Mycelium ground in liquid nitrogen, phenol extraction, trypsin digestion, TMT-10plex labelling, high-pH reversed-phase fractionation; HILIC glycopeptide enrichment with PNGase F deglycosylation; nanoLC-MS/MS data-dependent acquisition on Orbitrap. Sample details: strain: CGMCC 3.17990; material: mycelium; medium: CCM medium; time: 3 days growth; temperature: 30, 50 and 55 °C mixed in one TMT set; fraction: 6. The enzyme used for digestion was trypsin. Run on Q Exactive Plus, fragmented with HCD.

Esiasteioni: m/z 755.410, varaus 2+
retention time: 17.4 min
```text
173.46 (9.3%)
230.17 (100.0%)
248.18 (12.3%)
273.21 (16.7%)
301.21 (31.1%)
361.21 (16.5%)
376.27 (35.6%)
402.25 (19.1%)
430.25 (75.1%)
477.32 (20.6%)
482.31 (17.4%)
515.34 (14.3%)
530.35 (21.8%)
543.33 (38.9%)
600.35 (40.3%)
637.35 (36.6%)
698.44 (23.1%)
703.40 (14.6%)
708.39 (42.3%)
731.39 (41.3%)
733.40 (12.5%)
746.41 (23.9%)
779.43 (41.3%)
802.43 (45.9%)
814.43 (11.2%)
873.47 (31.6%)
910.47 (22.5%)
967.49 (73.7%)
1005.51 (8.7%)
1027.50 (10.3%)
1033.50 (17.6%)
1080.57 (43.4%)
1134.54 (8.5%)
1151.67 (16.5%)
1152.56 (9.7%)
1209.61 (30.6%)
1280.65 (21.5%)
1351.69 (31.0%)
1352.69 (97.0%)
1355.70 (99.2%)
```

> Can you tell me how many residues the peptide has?
Number of residues: 10.

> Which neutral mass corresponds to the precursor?
Applying (m/z − 1.00728) × 2 yields 1508.805 Da.

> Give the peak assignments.
y1	376.27
y2	477.32
y3	637.35
y4	708.39
y5	779.43
y6	910.47
y7	967.49
y8	1080.57
y9	1209.61
b1	301.21
b2	430.25
b3	543.33
b4	600.35
b5	731.39
b6	802.43
b7	873.47
b8	1033.50
b9	1134.54
a1	273.21
a2	402.25
a3	515.34
a5	703.40
a8	1005.51
parent-H2O²⁺	746.41
cleaved tag	230.17

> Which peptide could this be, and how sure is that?
(tmt)-AELGMAAC(cam)TK(tmt) [firm]